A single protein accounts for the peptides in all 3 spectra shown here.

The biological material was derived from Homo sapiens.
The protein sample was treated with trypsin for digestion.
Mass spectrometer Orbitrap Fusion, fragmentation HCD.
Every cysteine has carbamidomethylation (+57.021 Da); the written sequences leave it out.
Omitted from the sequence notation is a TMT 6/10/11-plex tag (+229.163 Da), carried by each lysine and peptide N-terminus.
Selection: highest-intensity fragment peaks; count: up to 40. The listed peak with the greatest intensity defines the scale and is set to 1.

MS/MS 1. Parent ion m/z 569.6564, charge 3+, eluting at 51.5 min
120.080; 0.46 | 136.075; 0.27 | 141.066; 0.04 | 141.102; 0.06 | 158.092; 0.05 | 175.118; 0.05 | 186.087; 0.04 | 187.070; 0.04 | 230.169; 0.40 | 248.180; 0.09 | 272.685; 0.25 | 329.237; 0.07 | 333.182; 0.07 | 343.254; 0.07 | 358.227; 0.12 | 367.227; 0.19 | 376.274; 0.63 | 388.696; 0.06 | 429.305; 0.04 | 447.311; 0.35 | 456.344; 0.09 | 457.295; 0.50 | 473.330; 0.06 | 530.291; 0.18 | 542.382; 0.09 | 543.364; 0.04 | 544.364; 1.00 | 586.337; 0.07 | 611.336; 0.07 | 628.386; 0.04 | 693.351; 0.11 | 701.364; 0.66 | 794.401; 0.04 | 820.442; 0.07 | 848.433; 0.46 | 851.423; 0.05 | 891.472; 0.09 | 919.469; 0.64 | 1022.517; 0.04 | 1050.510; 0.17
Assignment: QVEDFAMIPAK (prob. 99%)
Peaks accounted for: 544.36: y3; 701.36: b4; 919.47: b6; 376.27: y1; 457.30: b2; 120.08: immonium F; 848.43: b5; 230.17: whole tag; 447.31: y2; 272.69: y3++; 1050.51: b7; 358.23: b1; 891.47: a6; 586.34: b3; 820.44: a5; 429.31: a2; 1022.52: a7

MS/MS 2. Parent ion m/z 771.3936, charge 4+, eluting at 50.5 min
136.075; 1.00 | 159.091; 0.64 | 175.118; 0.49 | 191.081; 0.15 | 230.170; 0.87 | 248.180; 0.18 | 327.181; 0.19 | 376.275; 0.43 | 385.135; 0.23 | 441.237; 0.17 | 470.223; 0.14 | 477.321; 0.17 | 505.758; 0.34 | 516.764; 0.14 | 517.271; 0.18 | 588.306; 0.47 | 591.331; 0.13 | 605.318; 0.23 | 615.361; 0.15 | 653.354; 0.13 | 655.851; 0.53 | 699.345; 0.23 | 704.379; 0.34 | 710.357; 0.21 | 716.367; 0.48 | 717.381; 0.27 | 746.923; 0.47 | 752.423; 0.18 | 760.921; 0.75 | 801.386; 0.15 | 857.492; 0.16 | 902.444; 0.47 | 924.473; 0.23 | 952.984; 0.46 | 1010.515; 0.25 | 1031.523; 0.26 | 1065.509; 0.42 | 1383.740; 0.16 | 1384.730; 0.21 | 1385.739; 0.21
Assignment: YTTDNKEPIPDDGIYWQANLDR (prob. 99%)
Peaks accounted for: 136.08: immonium Y; 230.17: whole tag; 760.92: b9++; 159.09: immonium W; 655.85: b7++; 175.12: y1; 716.37: y6; 902.44: y7; 588.31: y5; 952.98: b13++; 1065.51: y8; 704.38: b8++; 699.35: y6-NH3; 385.14: int PDDG; 924.47: b12++; 710.36: b4; 517.27: y4; 591.33: b6++

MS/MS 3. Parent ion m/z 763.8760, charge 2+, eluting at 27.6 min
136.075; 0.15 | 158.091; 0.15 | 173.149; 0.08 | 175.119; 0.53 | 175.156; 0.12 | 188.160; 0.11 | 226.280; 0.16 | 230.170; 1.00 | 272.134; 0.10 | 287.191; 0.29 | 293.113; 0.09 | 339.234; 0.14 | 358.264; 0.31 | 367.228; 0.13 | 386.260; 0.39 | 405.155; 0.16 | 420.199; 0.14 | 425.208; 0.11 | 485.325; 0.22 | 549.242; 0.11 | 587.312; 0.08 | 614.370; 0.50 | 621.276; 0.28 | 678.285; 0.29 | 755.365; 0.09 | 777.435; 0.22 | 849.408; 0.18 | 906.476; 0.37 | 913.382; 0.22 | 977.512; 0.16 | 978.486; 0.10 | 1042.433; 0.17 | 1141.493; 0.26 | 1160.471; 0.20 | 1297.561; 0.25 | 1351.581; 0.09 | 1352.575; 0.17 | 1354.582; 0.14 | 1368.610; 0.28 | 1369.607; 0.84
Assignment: GVVEYEAQCSR (prob. 99%)
Peaks accounted for: 230.17: whole tag; 175.12: y1; 614.37: b4; 386.26: b2; 906.48: b6; 358.26: a2; 287.19: b1; 621.28: y5; 1141.49: y9; 777.44: b5; 485.33: b3; 913.38: y7; 1042.43: y8; 977.51: b7; 405.16: y3-NH3; 136.08: immonium Y; 158.09: y1-NH3; 755.37: parent-NH3++; 293.11: int EY

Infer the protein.
DNA-directed RNA polymerase III subunit RPC3 (POLR3C, Q9BUI4).

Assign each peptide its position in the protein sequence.
GVVEYEAQCSR (71-81), YTTDNKEPIPDDGIYWQANLDR (220-241), QVEDFAMIPAK (379-389).

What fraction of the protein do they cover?
Coverage = 44/534 residues = 8%.